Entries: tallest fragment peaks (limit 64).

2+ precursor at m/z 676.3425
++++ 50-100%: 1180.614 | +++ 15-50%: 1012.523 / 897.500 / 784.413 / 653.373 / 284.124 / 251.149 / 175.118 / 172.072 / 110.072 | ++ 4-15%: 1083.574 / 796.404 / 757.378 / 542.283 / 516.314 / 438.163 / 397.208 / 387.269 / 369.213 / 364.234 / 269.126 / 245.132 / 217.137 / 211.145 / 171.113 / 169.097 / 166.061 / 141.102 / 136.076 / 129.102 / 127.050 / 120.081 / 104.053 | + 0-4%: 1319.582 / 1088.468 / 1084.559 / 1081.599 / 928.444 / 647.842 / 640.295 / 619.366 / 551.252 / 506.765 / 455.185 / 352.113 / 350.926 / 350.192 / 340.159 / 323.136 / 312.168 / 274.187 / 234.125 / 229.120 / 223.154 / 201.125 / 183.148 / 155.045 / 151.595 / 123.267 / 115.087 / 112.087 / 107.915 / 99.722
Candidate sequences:
- GNPADIMHEIVR, almost certain, 99%
Modifications: none
Calculated monoisotopic mass: 1350.6714 Da
Precursor error: -0.7 ppm
Intensity explained: 73%
Backbone bonds with an ion: 10 of 11
From protein: Probable transaldolase (tal, A0A060HKM8)
Location: 37-48
Stretches of unproven order: G1-N2
Peak annotations: imm M at 104.05 | imm H at 110.07 | imm R-NH3 at 112.09 | int PA-CO at 141.10 | b2-NH3 at 155.05 | int PA at 169.10 | b2 at 172.07 | y1 at 175.12 | int DI-CO at 201.13 | int IM-CO at 217.14 | int DI at 229.12 | int IM at 245.13 | b3 at 269.13 | y2 at 274.19 | int PAD at 284.12 | a4 at 312.17 | b4-NH3 at 323.14 | b4 at 340.16 | y3 at 387.27 | int PADI at 397.21 | b5-NH3 at 438.16 | b5 at 455.19 | y8++ at 506.77 | y4 at 516.31 | y9++ at 542.28 | y5 at 653.37 | y6 at 784.41 | y7 at 897.50 | y8 at 1012.52 | y10 at 1180.61

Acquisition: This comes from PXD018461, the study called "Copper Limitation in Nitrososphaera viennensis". The sample was obtained from Nitrososphaera viennensis EN76. Sample details: strain: EN76; material: cells; treatment: copper limitation (TETA chelator); time: 13 days; extract: TRIzol protein extract. Protease: trypsin. Measured on Q Exactive Plus. These are deconvoluted peaks, so an ion of higher charge, the precursor included, can appear at its 1+ m/z.